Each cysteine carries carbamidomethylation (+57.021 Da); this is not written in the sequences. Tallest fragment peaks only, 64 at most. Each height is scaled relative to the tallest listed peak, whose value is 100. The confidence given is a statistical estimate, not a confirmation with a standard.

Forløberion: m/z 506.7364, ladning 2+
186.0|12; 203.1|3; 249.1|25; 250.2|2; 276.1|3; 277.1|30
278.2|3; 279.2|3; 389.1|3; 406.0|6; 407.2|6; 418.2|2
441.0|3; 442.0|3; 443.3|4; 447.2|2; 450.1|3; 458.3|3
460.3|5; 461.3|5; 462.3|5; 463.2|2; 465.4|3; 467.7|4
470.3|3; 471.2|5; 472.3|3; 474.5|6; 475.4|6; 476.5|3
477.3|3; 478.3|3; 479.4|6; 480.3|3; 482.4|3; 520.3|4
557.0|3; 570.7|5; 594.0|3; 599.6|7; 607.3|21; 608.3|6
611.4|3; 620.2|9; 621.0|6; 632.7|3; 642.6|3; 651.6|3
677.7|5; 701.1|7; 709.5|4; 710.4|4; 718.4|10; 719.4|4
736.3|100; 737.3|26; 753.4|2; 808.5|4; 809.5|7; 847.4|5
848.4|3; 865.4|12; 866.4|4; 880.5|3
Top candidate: FEESLMEK
Match probability: 99%
Molecular formula: C44H69N9O16S
Explained intensity: 50%
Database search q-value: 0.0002
Source protein: Malate dehydrogenase (TCDM_04026, V5BHN5)
Peak annotations: 249.1 [a2], 276.1 [y2], 277.1 [b2], 406.0 [b3], 520.3 [y4], 607.3 [y5], 608.3 [y5 13C], 718.4 [y6-H2O], 719.4 [y6-H2O 13C], 736.3 [y6], 847.4 [y7-H2O], 865.4 [y7], 866.4 [b7]

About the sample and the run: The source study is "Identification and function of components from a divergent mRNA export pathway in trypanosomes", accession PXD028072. Sample: Trypanosoma cruzi Dm28c. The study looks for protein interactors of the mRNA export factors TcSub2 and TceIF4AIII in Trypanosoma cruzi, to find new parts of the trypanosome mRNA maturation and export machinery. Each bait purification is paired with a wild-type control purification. Conditions of this sample: strain: Dm28c; genotype: wild type. Peptides were generated by digestion with trypsin. Instrument of acquisition: LTQ Orbitrap XL ETD. The fragment scans are low resolution (about ±0.5 m/z).